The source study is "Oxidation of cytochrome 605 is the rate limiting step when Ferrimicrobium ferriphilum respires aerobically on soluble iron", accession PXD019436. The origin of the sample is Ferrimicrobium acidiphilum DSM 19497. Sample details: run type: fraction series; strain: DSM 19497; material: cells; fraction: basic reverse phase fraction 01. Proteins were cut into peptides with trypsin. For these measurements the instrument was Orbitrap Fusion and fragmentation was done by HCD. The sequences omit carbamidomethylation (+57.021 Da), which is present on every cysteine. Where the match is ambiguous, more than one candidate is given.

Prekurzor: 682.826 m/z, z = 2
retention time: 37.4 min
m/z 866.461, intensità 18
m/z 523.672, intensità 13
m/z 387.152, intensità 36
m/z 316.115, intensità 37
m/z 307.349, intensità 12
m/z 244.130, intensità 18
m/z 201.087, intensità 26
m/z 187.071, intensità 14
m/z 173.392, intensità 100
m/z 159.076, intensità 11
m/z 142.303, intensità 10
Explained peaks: -
Interpretation: unassigned